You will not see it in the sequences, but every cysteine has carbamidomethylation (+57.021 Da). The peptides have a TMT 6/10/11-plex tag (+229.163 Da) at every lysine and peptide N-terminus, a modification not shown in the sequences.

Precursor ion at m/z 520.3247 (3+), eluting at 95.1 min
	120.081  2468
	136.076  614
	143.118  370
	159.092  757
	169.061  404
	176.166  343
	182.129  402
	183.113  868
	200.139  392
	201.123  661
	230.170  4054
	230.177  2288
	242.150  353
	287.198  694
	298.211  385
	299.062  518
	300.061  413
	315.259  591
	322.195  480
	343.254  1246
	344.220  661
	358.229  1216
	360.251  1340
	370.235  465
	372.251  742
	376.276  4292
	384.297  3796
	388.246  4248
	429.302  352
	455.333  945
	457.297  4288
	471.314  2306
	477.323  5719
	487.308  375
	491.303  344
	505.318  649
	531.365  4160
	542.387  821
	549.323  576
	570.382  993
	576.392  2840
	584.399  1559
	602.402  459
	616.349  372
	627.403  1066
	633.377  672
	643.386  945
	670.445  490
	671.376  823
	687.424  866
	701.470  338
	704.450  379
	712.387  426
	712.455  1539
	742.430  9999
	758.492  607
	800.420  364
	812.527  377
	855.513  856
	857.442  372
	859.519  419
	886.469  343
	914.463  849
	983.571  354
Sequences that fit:
  LNIGDLQVTK: confident
Mods: only the fixed ones
Precursor error: +1.7 ppm
Share of listed intensity explained: 49%
Bond coverage: 9 of 9
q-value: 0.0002
From protein: 26S proteasome non-ATPase regulatory subunit 13 (PSMD13, Q9UNM6)
Location: 123-132
Species: Homo sapiens
Observed mass: 1557.952 Da
Fragment matches: 183.113: int(VT-H2O); 201.123: int(VT); 230.170: tag ion; 242.150: int(LQ); 315.259: a1; 343.254: b1; 344.220: y4-NH3^2; 376.276: y1; 429.302: a2; 457.297: b2; 477.323: y2; 542.387: a3; 570.382: b3; 576.392: y3; 627.403: b4; 687.424: y4-NH3; 704.450: y4; 742.430: b5; 855.513: b6; 983.571: b7

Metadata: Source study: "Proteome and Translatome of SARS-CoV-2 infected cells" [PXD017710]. Taxonomy: Homo sapiens. Conditions of this sample: run type: fraction series; material: cells; fraction: 6. The proteins underwent trypsin digestion. The fragmentation method was HCD, and the measurements were made on Q Exactive HF.